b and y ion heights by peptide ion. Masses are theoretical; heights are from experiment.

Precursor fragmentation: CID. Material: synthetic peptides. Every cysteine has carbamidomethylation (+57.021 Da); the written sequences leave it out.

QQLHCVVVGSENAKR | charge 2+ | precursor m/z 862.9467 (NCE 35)
{1355.685, 12}[y(12)] {1218.626, 50}[y(11)] {1058.595, 38}[y(10)] {964.503, 25}[b(8)] {959.527, 50}[y(9)] {798.917, 50}[y(14)^2] {766.366, 12}[b(6)] {761.390, 100}[y(7)]
{734.888, 25}[y(13)^2] {704.369, 12}[y(6)] {678.346, 25}[y(12)^2] {488.294, 25}[y(4)]

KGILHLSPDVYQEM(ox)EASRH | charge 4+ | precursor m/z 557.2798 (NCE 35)
{1060.615, 1}[b(10)] {914.451, 2}[b(16)^2] {907.910, 2}[y(15)^2] {878.932, 2}[b(15)^2] {875.368, 4}[y(7)] {839.380, 17}[y(14)^2] {782.838, 46}[y(13)^2] {749.467, 9}[b(7)]
{746.325, 5}[y(6)] {740.893, 33}[b(13)^2] {739.322, 100}[y(12)^2] {700.006, 62}[y(18)^3] {690.796, 14}[y(11)^2] {680.998, 2}[y(17)^3] {676.372, 10}[b(12)^2] {662.435, 4}[b(6)]
{643.304, 4}[y(16)^3] {633.283, 9}[y(10)^2] {612.343, 13}[b(11)^2] {605.609, 5}[y(15)^3] {599.290, 13}[y(5)] {586.291, 2}[b(15)^3] {583.748, 6}[y(9)^2] {549.351, 29}[b(5)]
{543.276, 5}[b(14)^3] {530.811, 18}[b(10)^2] {522.228, 10}[y(13)^3] {502.217, 2}[y(8)^2] {494.265, 6}[b(13)^3] {493.217, 49}[y(12)^3] {481.277, 5}[b(9)^2] {470.247, 12}[y(4)]
{438.187, 4}[y(7)^2] {412.292, 4}[b(4)] {399.210, 8}[y(3)] {375.237, 20}[b(7)^2] {373.666, 8}[y(6)^2] {331.721, 7}[b(6)^2] {312.178, 3}[y(2)] {300.148, 1}[y(5)^2]
{292.461, 2}[y(7)^3] {275.179, 6}[b(5)^2]

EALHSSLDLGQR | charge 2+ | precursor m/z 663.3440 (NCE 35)
{1151.569, 6}[b(11)] {1023.511, 3}[b(10)] {1012.517, 24}[y(9)] {966.489, 10}[b(9)] {875.458, 100}[y(8)] {853.405, 49}[b(8)] {788.426, 39}[y(7)] {738.378, 4}[b(7)]
{701.394, 13}[y(6)] {625.294, 9}[b(6)] {598.823, 30}[y(11)^2] {588.310, 21}[y(5)] {576.288, 3}[b(11)^2] {563.304, 27}[y(10)^2] {538.262, 15}[b(5)] {506.762, 96}[y(9)^2]
{473.283, 87}[y(4)] {451.230, 21}[b(4)] {438.233, 4}[y(8)^2] {369.693, 1}[b(7)^2] {360.199, 10}[y(3)] {314.171, 3}[b(3)] {313.151, 12}[b(6)^2] {303.178, 12}[y(2)]
{201.087, 1}[b(2)]

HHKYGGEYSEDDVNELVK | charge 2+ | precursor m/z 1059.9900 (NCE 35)
{1981.914, 1}[y(17)] {1972.867, 1}[b(17)] {1873.799, 4}[b(16)] {1844.855, 61}[y(16)] {1760.715, 8}[b(15)] {1716.760, 52}[y(15)] {1631.672, 6}[b(14)] {1553.697, 34}[y(14)]
{1517.629, 12}[b(13)] {1496.675, 8}[y(13)] {1439.654, 4}[y(12)] {1418.561, 26}[b(12)] {1310.611, 18}[y(11)] {1303.534, 35}[b(11)] {1188.507, 8}[b(10)] {1147.548, 14}[y(10)]
{991.461, 88}[y(17)^2] {986.937, 100}[b(17)^2] {972.432, 21}[b(8)] {937.403, 58}[b(16)^2] {931.473, 15}[y(8)] {922.931, 43}[y(16)^2] {880.861, 11}[b(15)^2] {858.884, 2}[y(15)^2]
{816.446, 41}[y(7)] {809.369, 9}[b(7)] {777.352, 1}[y(14)^2] {759.318, 4}[b(13)^2] {748.841, 1}[y(13)^2] {720.330, 2}[y(12)^2] {701.419, 30}[y(6)] {680.326, 2}[b(6)]
{652.271, 3}[b(11)^2] {602.351, 5}[y(5)] {530.236, 3}[b(9)^2] {488.308, 2}[y(4)] {403.220, 4}[b(3)] {359.265, 4}[y(3)]